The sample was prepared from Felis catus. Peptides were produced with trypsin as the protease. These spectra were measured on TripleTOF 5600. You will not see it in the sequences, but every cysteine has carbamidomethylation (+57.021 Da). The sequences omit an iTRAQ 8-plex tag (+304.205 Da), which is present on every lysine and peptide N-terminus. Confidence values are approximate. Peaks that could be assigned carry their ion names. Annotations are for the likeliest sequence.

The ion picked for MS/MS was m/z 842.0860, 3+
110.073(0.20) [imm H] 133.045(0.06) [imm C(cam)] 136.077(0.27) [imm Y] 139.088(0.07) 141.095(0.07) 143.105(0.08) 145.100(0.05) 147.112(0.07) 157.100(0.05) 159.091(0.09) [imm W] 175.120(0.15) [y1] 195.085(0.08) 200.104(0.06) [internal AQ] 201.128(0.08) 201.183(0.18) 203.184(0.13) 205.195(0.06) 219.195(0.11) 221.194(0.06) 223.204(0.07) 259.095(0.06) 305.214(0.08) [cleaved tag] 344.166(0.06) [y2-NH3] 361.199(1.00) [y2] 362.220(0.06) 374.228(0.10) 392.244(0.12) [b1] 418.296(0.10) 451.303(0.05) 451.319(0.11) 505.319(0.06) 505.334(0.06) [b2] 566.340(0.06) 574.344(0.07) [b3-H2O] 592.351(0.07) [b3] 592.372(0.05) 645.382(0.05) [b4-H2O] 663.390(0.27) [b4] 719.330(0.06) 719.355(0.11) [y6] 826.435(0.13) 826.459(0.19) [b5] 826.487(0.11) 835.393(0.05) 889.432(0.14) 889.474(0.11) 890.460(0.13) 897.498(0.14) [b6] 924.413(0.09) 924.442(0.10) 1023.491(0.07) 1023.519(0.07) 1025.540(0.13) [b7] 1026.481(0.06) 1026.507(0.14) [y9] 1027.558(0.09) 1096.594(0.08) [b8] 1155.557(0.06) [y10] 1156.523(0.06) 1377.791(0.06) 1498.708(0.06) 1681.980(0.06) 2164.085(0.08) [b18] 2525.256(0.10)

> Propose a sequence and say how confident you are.
SLSAYAQACLEHGISVGDWR
Est. probability: 0.99

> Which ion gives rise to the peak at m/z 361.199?
Ion y2 is the peak at m/z 361.199: the last 2 residues (WR), charge 1+.

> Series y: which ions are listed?
y1, y2, y6, y9 and y10.

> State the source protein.
VWFD domain-containing protein (FCGBP, A0ABI8AHQ9), residues 761 to 780.

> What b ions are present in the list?
b1, b2, b3, b4, b5, b6, b7, b8 and b18.